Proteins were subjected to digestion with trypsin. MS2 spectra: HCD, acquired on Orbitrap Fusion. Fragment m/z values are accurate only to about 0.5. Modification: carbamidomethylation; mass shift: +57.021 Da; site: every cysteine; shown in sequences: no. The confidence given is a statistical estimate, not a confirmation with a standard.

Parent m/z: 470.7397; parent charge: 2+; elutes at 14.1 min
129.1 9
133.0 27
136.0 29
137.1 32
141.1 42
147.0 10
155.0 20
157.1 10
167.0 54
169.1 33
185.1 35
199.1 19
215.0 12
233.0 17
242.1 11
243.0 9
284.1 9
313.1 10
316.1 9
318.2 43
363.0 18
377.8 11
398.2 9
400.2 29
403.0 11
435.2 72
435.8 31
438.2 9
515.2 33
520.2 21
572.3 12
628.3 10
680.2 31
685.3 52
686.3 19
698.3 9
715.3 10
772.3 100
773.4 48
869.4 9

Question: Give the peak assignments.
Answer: {"185.1": "y1 +R(+10)", "400.2": "y3 +QS", "515.2": "y4 +D", "628.3": "y5 +L", "685.3": "y6 +G", "772.3": "y7 +S", "869.4": "y8 +P", "435.2": "y8++", "169.1": "b2 +AP", "313.1": "b4 +SG", "167.0": "y1-H2O", "377.8": "y7-H2O++", "141.1": "a2", "398.2": "a5", "686.3": "y6 iso1", "773.4": "y7 iso1"}

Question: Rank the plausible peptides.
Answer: APSGLDQSR(+10) 99%

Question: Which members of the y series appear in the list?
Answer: y1, y3, y4, y5, y6, y7 and y8.